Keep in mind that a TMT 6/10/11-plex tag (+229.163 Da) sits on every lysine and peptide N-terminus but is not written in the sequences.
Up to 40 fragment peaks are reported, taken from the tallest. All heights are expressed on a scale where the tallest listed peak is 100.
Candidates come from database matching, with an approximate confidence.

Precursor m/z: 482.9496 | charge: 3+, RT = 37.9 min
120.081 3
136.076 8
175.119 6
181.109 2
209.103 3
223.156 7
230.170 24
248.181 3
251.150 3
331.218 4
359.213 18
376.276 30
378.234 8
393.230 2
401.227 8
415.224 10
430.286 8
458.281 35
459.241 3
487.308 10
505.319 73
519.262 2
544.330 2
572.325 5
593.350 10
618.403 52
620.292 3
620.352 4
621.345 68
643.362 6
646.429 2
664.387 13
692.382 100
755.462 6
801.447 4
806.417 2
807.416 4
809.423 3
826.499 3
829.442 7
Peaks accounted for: 376.276 (y1 +K); 505.319 (y2 +E); 618.403 (y3 +I); 755.462 (y4 +H); 378.234 (y4(2+)); 826.499 (y5 +A); 359.213 (b1 +E); 458.281 (b2 +V); 621.345 (b3 +Y); 692.382 (b4 +A); 829.442 (b5 +H); 415.224 (b5(2+)); 487.308 (y2-18); 331.218 (a1); 430.286 (a2); 593.350 (a3); 664.387 (a4); 801.447 (a5); 181.109 (int AH-28); 209.103 (int AH); 223.156 (int HI-28); 251.150 (int HI); 136.076 (imm Y); 230.170 (whole tag)
Rank 1: EVYAHIEK (almost certain)
Molecular formula: C61[13C]8H109N13[15N]2O18
Calculated mass: 1445.8284 Da
Error: -1.0 ppm
Explained intensity: 90%
Bonds covered: 7 of 7
Neutral mass: 1445.827 Da

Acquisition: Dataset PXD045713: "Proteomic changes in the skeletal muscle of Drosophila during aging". Source species: Drosophila melanogaster. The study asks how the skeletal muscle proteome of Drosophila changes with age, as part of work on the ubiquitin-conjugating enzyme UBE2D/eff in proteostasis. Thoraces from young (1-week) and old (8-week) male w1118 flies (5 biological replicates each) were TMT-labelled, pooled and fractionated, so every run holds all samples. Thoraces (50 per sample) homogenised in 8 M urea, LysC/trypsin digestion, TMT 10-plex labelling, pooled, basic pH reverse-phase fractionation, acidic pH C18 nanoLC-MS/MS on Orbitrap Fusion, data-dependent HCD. Proteolytic enzyme: trypsin. Instrument: Orbitrap Fusion, HCD.